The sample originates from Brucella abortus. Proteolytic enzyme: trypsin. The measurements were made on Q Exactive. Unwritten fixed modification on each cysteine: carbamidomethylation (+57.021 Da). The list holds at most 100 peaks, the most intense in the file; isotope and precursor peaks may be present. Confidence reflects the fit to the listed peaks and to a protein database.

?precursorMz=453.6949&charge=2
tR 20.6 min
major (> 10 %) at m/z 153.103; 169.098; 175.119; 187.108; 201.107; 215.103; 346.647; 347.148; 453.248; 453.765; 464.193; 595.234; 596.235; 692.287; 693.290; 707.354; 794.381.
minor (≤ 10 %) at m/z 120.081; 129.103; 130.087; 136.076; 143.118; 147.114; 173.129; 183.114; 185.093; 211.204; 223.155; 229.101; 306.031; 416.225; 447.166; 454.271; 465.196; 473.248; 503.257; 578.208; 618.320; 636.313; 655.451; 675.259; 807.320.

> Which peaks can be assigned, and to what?
y1 +R = 175.119, y3 +CE = 464.193, y4 +M = 595.234, y5 +P = 692.287, y5++ = 346.647, y6 +D = 807.320, b2 +VD = 215.103, y3-NH3 = 447.166, y4-NH3 = 578.208, y5-NH3 = 675.259, a2 = 187.108, internal PM-CO = 201.107, internal PM = 229.101, y5++ M+1 = 347.148, y3 M+1 = 465.196, y4 M+1 = 596.235, y5 M+1 = 693.290

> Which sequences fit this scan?
- VDPMCER, probability 99%
Likely interfering peptide: ISAYGPGSR, charge 2, m/z 454.24; its peaks: y4 = 416.225, y5 = 473.248, y6 = 636.313, y8 = 794.381